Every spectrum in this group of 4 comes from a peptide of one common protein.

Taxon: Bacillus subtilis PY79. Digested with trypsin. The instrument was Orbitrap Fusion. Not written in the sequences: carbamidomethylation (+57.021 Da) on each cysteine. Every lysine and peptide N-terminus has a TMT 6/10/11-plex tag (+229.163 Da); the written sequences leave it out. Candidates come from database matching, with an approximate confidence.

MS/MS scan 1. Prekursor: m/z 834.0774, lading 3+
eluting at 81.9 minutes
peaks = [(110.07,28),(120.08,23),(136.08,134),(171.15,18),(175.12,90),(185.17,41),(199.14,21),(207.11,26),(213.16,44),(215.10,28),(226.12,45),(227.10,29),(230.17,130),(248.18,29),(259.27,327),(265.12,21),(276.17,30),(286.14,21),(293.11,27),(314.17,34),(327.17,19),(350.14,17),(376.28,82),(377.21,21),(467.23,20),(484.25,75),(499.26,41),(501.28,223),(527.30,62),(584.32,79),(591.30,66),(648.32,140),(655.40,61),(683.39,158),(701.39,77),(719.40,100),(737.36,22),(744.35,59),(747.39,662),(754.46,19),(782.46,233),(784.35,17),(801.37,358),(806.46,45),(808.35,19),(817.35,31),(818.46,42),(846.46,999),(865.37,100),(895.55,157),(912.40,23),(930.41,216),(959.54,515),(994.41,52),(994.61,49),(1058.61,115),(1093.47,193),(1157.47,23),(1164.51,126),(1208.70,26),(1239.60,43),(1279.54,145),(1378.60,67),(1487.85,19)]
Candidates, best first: {"M[Oxidation]VDGVVLVVDAYEGCM[Oxidation]PQTR": "confident"}
Labelled peaks:
846.46,b6
747.39,b5
959.54,b7
801.37,y7-CH4SO
782.46,b6-CH4SO
501.28,y4
930.41,y8-CH4SO
1093.47,y9-CH4SO
683.39,b5-CH4SO
895.55,b7-CH4SO
1279.54,y11-CH4SO
648.32,b4
136.08,immonium Y
230.17,intact tag
1164.51,y10-CH4SO
1058.61,b8
719.40,a5
865.37,y7
175.12,y1
584.32,b4-CH4SO
484.25,y4-NH3
1378.60,y12-CH4SO
591.30,b3
527.30,b3-CH4SO
744.35,y6-CH4SO
994.41,y8
994.61,b8-CH4SO
226.12,PQ internal
213.16,VL internal
818.46,a6
185.17,VL-CO internal
314.17,VVD internal
276.17,y2
215.10,VD internal
293.11,YE internal
1208.70,b10-CH4SO
1157.47,y9
265.12,YE-CO internal
286.14,VDA internal
377.21,b1
199.14,VV internal
327.17,PQT internal
808.35,y6
171.15,VV-CO internal
350.14,DAY internal

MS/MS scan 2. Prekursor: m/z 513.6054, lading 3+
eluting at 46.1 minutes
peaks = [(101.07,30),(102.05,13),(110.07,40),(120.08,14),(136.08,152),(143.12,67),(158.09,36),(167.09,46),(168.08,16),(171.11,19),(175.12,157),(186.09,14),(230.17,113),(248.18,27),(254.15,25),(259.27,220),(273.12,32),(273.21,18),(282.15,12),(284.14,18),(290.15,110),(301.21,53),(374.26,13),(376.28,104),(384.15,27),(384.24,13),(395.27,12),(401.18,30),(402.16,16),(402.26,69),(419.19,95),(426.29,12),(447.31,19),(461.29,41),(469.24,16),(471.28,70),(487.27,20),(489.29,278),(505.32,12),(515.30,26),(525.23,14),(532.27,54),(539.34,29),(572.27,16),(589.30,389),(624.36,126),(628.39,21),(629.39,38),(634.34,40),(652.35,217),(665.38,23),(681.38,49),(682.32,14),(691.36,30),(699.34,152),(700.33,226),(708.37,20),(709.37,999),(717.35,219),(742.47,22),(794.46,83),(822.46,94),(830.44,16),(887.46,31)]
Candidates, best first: {"ATSYGIQGIEDR": "confident"}
Labelled peaks:
709.37,b5
589.30,y5
489.29,b3
700.33,y6-NH3
717.35,y6
652.35,b4
175.12,y1
136.08,immonium Y
699.34,y6-H2O
624.36,a4
230.17,intact tag
290.15,y2
419.19,y3
822.46,b6
794.46,a6
471.28,b3-H2O
402.26,b2
143.12,GI-CO internal
532.27,y4
301.21,b1
681.38,a5
461.29,a3
634.34,b4-H2O
158.09,y1-NH3
273.12,y2-NH3
887.46,y8
101.07,immonium Q
401.18,y3-H2O
691.36,b5-H2O
171.11,GI internal
273.21,a1
830.44,y7
402.16,y3-NH3
572.27,y5-NH3
186.09,QG internal
102.05,immonium E
384.24,b2-H2O
374.26,a2

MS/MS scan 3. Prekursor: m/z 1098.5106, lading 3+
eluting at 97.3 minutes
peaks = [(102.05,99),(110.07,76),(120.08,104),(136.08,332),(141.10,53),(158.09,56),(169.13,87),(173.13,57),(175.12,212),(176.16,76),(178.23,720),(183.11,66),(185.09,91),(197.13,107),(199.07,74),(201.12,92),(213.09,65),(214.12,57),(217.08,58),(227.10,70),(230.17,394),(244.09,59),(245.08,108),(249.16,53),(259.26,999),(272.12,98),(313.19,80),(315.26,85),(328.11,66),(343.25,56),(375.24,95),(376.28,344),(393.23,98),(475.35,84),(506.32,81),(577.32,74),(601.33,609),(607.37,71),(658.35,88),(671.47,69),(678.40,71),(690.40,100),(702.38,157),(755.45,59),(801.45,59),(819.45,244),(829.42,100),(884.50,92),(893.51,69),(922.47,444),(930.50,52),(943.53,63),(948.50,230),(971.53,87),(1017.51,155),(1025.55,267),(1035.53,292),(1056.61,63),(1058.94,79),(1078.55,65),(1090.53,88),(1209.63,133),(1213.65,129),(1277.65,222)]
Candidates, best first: {"IM[Oxidation]SLEESLEYLNEDEYCEVTPESIR": "confident"}
Labelled peaks:
601.33,y5
230.17,intact tag
136.08,immonium Y
1035.53,b7
819.45,b5
948.50,b6
1277.65,b9
175.12,y1
702.38,y6
1017.51,b7-H2O
1213.65,b9-CH4SO
690.40,b4
102.05,immonium E
375.24,y3
884.50,b6-CH4SO
1090.53,y9
971.53,b7-CH4SO
315.26,a1
577.32,b3
755.45,b5-CH4SO
801.45,y7
343.25,b1
158.09,y1-NH3
930.50,y8

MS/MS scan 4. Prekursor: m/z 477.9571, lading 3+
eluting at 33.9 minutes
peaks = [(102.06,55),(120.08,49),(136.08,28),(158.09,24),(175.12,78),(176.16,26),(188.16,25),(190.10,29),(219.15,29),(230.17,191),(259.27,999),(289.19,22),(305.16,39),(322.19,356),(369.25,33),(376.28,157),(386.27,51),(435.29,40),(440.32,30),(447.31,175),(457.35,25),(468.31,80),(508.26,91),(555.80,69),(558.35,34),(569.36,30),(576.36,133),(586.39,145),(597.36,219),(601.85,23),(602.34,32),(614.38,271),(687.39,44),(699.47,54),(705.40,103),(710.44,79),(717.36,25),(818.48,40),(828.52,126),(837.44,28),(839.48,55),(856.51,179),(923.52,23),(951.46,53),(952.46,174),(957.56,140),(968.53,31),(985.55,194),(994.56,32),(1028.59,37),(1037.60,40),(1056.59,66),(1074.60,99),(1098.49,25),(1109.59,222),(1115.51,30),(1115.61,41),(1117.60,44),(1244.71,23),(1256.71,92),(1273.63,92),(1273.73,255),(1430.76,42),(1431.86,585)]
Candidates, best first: {"RVEIEEAK": "confident"}
Labelled peaks:
1431.86,precursor
614.38,b3
597.36,b3-NH3
985.55,b6
230.17,intact tag
856.51,b5
447.31,y2
376.28,y1
586.39,a3
957.56,a6
576.36,y3
828.52,a5
705.40,y4
468.31,b2-NH3
710.44,b4-NH3
1056.59,b7
102.06,immonium E
839.48,b5-NH3
386.27,b1
687.39,y4-H2O
818.48,y5
1028.59,y7-H2O
558.35,y3-H2O
968.53,b6-NH3
457.35,a2

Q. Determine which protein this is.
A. Large ribosomal subunit assembly factor BipA (bipA, O07631).

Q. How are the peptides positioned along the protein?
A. MVDGVVLVVDAYEGCMPQTR (93-112), RVEIEEAK (264-271), ATSYGIQGIEDR (498-509), IMSLEESLEYLNEDEYCEVTPESIR (564-588).

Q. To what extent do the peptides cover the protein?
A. Coverage 11% (65/612 residues).